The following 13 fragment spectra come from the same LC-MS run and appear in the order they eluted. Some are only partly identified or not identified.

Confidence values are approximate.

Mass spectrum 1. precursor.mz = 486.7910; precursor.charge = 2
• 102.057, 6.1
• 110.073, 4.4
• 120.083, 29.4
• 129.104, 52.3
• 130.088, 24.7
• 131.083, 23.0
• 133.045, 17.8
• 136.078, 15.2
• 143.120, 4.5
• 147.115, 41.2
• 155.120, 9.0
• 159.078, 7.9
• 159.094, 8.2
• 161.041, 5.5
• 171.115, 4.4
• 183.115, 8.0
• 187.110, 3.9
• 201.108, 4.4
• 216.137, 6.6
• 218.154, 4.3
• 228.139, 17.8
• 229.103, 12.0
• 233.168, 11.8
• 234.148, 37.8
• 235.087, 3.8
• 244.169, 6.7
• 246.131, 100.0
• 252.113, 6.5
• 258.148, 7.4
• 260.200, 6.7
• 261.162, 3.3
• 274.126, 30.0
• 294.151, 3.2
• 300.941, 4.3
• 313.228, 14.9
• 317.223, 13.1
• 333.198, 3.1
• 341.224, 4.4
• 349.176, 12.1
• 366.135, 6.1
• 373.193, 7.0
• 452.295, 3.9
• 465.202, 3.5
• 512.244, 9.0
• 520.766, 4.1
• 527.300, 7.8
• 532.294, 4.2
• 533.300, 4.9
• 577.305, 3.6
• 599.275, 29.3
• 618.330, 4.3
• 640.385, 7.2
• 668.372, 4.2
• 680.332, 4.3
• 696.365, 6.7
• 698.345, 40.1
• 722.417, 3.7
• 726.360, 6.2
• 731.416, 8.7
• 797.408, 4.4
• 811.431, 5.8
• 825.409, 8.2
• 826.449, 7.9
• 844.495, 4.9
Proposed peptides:
* LRQEIWK | weak
Fragment matches: immonium E at 102.06, y1-H2O at 129.10, y1-NH3 at 130.09, y1 at 147.12, immonium W at 159.09, y2 at 333.20, b4 at 527.30, b5 at 640.39
Another precursor seems to contribute: C[Carbamidomethyl]LVSYDSK, charge 2, m/z 486.23; its peaks: y2 at 234.15, b2 at 274.13, y3 at 349.18, b3 at 373.19, y4 at 512.24, y5 at 599.28, y6 at 698.35, y7 at 811.43

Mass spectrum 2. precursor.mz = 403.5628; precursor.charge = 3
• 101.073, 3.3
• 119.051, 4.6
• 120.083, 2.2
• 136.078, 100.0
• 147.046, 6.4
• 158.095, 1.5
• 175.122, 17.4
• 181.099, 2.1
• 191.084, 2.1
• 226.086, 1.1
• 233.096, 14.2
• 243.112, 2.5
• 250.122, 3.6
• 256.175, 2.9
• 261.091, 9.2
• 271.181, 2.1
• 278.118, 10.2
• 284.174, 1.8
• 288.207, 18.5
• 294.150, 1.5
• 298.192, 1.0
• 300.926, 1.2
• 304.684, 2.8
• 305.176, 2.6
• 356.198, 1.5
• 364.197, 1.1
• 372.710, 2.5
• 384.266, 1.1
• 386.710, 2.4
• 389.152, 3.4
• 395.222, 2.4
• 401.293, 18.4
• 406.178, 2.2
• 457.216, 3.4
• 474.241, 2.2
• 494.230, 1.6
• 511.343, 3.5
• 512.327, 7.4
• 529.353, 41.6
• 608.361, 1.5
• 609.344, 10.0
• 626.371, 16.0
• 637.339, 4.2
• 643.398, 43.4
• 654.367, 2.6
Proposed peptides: unknown

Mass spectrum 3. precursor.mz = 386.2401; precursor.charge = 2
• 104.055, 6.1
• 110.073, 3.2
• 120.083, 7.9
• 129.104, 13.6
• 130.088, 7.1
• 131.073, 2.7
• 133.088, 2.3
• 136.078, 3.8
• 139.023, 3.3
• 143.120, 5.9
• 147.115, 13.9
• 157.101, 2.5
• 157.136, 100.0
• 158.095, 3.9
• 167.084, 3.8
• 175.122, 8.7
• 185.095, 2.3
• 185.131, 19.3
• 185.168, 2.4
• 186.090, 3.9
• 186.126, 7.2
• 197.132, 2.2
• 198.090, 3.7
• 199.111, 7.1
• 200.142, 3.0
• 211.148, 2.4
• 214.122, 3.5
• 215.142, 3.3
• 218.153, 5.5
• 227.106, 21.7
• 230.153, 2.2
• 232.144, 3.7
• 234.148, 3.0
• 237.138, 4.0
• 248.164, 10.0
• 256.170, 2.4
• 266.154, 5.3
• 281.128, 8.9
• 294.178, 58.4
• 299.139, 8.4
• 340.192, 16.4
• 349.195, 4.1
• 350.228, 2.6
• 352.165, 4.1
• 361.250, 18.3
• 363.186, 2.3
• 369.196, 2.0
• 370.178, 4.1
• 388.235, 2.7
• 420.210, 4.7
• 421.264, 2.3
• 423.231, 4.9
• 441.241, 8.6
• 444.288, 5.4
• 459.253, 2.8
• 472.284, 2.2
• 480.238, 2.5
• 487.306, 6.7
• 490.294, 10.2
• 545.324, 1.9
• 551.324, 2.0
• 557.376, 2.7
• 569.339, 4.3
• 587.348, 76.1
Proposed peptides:
* AIPELTK | strong
Molecular formula: C35H62N8O11
Monoisotopic mass: 770.4538 Da
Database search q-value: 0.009
Order not shown by the fragments: A1-I2
Fragment matches: y1-H2O at 129.10, y1-NH3 at 130.09, y1 at 147.12, a2 at 157.14, b2 at 185.13, LT-H2O internal at 197.13, PE-CO internal at 199.11, IP internal at 211.15, LT internal at 215.14, PE internal at 227.11, y2-H2O at 230.15, y4-NH3 2+ at 237.14, y2 at 248.16, y5 2+ at 294.18, IPE internal at 340.19, y3 at 361.25, PELT internal at 441.24, y4-H2O at 472.28, y4 at 490.29, y5-H2O at 569.34, y5 at 587.35

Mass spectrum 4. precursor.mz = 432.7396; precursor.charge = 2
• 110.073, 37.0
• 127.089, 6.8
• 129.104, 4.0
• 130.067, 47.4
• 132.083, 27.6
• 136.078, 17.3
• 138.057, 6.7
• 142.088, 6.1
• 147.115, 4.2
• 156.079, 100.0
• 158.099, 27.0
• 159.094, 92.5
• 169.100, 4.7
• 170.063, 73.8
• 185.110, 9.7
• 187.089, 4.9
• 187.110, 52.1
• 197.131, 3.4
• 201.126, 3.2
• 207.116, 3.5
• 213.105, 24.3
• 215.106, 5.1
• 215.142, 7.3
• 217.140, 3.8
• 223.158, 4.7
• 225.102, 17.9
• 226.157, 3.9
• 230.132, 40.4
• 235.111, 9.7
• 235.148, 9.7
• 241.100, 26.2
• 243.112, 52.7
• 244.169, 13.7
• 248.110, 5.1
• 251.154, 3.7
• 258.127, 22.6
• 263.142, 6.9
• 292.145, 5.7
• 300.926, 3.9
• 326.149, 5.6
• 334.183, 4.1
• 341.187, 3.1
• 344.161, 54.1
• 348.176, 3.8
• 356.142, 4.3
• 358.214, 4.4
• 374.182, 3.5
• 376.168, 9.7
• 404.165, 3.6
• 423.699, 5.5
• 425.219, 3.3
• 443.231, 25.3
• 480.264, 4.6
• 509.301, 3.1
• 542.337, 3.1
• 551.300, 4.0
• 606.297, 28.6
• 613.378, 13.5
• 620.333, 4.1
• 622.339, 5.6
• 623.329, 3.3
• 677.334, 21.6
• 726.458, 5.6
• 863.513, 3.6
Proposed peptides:
* ELAASFAR | very weak
Fragment matches: a2 at 215.14, y4 at 480.26, y5 at 551.30, y6 at 622.34

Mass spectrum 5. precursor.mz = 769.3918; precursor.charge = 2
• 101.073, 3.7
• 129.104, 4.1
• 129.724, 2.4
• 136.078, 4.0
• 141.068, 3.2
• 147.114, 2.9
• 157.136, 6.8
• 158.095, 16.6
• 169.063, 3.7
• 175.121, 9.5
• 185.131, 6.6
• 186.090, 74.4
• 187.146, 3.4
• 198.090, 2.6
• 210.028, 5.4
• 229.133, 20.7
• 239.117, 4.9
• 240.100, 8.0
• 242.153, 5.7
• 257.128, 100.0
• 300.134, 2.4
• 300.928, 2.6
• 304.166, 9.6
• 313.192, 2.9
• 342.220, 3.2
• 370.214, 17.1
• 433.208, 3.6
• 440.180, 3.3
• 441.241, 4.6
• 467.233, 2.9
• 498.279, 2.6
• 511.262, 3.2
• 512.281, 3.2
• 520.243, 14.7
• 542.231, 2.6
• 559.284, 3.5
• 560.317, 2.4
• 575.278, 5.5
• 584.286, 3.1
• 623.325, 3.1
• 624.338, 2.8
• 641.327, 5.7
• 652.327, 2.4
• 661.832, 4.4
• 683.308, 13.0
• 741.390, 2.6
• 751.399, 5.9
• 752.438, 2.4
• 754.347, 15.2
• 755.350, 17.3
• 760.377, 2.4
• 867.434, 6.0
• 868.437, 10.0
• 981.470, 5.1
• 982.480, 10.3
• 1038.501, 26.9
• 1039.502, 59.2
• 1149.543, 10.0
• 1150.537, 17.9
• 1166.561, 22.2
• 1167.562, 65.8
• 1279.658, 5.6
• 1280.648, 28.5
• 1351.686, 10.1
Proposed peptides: unassigned

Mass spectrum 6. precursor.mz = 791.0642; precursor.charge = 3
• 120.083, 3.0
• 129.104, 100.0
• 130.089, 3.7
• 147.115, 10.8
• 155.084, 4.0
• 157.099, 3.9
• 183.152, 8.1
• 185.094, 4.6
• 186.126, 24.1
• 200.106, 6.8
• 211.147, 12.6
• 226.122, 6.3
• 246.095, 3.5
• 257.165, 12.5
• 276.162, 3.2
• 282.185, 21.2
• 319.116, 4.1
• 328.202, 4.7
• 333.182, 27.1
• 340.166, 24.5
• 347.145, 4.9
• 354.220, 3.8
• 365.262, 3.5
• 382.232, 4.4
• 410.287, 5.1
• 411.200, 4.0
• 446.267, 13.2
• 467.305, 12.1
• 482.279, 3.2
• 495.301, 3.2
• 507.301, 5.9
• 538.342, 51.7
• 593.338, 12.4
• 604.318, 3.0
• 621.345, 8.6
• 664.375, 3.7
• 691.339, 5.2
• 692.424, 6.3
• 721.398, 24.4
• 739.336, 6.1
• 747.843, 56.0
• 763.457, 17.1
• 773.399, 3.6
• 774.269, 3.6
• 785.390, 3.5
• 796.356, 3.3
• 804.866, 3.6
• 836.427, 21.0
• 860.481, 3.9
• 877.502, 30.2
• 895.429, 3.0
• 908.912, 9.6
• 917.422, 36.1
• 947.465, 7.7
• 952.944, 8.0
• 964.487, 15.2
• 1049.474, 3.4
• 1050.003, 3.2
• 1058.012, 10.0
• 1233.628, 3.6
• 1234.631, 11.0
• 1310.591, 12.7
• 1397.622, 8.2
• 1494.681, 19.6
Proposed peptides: none found

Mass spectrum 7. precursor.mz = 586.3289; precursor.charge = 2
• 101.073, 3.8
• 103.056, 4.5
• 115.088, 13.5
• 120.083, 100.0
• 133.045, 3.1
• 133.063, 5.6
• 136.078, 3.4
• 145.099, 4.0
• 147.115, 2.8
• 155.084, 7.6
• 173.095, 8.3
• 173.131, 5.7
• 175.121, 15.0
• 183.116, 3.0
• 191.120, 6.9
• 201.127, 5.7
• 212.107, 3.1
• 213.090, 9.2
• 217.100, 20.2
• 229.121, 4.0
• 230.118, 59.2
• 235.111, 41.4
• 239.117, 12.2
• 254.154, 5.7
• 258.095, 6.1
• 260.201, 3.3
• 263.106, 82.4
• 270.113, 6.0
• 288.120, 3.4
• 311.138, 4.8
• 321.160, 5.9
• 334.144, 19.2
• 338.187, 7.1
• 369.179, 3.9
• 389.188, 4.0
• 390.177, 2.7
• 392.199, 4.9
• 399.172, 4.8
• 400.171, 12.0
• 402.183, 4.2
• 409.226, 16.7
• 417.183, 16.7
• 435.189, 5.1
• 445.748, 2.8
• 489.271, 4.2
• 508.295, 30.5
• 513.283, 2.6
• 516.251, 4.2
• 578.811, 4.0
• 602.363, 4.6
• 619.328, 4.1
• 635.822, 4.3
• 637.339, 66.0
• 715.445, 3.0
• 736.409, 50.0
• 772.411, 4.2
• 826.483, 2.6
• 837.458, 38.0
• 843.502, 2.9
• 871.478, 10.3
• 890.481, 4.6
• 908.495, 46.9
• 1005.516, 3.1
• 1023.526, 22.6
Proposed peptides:
* EAQQLLNDIK | weak
Fragment matches: immonium Q at 101.07, y1 at 147.12, a2 at 173.10, y2 at 260.20, b3-H2O at 311.14, y4 at 489.27, y5 at 602.36, y6 at 715.45, y7-NH3 at 826.48, y7 at 843.50
Another precursor seems to contribute: FDATVEVAYR, charge 2, m/z 585.80; its peaks: y1 at 175.12, b2 at 263.11, b3 at 334.14, y2 at 338.19, y3 at 409.23, y4 at 508.30, y5 at 637.34, y6 at 736.41, y7 at 837.46, y8 at 908.50, y9 at 1023.53

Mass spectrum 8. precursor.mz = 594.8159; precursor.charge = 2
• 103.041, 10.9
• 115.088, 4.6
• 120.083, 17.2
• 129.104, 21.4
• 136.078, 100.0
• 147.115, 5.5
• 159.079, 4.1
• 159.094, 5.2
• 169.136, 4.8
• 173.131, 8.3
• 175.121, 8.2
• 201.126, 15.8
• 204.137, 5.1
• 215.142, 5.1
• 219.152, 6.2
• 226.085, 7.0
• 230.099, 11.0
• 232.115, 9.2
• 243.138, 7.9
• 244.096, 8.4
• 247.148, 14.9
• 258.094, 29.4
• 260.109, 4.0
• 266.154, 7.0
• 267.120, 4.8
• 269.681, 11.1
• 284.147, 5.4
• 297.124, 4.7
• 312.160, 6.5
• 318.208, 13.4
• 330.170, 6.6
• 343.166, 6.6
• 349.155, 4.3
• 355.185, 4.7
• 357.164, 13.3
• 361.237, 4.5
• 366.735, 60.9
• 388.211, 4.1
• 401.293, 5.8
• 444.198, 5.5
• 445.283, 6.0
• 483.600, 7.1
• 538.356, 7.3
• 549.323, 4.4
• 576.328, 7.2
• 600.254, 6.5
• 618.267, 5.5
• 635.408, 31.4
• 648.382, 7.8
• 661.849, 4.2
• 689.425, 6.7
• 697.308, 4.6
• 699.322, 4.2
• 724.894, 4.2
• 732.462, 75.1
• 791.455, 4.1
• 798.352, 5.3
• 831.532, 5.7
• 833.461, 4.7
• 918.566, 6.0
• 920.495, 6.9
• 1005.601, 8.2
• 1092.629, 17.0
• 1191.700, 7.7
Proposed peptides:
* ENAGQLMAGLGK | strong
Molecular formula: C49H85N15O17S
Monoisotopic mass: 1187.5969 Da
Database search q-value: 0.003
Order not shown by the fragments: E1-N2, A3-L6, A8-L10
Fragment matches: y1-H2O at 129.10, y1 at 147.12, y2 at 204.14, b2-H2O at 226.09, b2 at 244.10, b3-H2O at 297.12, y5 at 445.28, y6 at 576.33, b8-NH3 at 798.35
Another precursor seems to contribute: GDYPC[Carbamidomethyl]VSSSVPPHLLR, charge 3, m/z 595.31; its peaks: y1 at 175.12, y3 at 401.29, y4 at 538.36, y5 at 635.41, y6 at 732.46, y7 at 831.53, y8 at 918.57, y9 at 1005.60, y10 at 1092.63, y11 at 1191.70

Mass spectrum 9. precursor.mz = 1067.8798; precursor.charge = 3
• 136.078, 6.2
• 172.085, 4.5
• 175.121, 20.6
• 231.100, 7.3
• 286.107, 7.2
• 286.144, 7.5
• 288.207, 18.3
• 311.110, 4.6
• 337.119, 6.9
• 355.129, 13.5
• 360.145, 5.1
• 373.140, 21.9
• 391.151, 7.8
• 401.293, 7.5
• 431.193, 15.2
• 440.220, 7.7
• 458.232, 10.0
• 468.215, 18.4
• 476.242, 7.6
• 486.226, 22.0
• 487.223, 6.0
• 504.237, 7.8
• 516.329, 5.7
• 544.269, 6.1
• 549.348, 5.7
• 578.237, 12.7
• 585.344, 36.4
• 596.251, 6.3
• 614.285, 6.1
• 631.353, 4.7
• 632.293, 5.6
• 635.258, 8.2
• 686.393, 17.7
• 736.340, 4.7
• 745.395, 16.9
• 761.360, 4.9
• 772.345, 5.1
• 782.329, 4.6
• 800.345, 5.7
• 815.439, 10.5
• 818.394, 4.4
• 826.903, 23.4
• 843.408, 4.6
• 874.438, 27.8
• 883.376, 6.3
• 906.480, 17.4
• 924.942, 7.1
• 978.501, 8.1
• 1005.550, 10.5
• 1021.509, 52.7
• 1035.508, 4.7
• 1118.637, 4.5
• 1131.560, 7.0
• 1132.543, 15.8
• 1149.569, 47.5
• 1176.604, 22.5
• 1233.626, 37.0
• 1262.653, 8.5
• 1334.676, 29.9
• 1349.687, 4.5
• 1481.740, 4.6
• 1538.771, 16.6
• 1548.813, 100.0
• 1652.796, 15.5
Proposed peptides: no reliable match

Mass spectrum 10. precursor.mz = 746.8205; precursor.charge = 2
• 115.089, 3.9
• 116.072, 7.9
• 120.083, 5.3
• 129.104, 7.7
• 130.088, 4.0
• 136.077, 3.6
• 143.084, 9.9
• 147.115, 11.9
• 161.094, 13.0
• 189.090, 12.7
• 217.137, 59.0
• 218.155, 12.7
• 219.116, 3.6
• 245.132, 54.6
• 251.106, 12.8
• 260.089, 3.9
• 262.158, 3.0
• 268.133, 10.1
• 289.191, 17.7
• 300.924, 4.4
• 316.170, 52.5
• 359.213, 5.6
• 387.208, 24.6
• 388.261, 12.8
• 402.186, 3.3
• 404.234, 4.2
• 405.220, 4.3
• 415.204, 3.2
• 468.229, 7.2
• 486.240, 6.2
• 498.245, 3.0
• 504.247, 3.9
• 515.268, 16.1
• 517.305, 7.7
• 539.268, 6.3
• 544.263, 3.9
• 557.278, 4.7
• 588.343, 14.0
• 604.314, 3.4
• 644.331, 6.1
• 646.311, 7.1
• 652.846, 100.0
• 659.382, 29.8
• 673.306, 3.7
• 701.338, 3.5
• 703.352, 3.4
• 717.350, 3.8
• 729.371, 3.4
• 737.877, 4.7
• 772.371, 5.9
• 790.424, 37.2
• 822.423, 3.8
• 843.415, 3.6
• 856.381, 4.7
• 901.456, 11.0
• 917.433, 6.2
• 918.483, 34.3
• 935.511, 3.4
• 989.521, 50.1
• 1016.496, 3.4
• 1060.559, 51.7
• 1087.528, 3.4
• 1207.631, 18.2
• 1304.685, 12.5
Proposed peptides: unassigned

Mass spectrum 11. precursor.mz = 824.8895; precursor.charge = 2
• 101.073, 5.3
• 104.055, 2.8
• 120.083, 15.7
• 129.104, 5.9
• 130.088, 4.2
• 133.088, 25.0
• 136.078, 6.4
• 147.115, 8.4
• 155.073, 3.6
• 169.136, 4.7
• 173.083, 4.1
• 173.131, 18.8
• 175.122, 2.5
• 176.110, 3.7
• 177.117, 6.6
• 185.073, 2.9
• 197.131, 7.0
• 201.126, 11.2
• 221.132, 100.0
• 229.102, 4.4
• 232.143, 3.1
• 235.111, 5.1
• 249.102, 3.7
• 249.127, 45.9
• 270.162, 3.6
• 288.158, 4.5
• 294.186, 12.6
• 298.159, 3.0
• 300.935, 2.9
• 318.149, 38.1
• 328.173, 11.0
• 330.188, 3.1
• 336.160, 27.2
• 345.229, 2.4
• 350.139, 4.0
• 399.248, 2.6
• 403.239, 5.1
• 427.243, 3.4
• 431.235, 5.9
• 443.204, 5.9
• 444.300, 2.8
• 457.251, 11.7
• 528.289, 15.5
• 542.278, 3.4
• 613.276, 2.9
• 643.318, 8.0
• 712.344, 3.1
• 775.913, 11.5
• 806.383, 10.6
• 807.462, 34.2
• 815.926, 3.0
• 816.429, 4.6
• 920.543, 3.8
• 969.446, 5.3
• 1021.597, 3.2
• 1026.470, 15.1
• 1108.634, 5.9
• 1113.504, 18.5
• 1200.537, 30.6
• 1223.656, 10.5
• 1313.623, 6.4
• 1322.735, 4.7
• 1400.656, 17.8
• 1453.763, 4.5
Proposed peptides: not identified

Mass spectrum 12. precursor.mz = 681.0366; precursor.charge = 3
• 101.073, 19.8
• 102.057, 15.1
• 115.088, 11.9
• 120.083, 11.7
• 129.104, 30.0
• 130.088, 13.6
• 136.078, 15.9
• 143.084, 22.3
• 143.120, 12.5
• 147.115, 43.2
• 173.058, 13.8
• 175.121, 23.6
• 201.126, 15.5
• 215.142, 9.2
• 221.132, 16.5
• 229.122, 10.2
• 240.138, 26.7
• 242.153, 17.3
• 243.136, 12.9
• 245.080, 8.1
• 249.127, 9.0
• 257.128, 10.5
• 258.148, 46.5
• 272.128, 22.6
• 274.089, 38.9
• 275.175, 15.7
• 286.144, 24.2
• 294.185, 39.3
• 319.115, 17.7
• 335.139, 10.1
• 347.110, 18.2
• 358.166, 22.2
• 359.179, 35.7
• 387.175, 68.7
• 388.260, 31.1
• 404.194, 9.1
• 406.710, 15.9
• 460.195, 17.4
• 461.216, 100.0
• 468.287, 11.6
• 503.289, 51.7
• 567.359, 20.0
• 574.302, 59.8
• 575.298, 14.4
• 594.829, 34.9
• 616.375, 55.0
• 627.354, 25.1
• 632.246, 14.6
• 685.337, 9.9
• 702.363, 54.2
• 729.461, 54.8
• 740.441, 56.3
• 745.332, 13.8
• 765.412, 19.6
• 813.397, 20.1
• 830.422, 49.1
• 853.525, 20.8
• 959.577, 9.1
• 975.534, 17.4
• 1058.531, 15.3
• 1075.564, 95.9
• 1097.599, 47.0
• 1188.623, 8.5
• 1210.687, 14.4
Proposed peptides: none found

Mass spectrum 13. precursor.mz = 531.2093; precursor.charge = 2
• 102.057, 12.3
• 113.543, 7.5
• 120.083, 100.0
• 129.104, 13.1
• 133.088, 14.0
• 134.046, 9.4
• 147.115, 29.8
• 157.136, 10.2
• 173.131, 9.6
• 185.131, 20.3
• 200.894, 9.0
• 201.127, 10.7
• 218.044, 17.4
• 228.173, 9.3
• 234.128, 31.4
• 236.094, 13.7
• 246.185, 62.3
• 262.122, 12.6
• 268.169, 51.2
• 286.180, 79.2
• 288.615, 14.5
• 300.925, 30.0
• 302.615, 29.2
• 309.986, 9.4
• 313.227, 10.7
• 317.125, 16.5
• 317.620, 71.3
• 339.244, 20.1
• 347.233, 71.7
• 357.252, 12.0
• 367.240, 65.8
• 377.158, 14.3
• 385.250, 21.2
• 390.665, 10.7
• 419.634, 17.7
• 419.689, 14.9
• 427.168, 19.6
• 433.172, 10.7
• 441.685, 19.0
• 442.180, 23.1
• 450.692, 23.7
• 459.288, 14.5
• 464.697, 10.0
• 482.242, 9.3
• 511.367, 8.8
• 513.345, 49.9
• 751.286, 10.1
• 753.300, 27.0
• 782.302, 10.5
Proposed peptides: no confident match

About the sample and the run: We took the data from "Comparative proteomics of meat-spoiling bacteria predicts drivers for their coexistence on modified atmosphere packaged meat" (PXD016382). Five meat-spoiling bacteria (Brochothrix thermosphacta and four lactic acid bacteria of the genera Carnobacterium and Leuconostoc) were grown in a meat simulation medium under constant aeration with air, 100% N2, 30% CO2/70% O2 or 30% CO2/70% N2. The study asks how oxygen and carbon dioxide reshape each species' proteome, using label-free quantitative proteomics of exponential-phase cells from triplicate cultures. Experimental condition: material: bacterial cells; medium: meat simulation medium; time: exponential growth phase. Protease used: trypsin. Fragmentation was carried out by HCD, with Q Exactive HF-X as the instrument.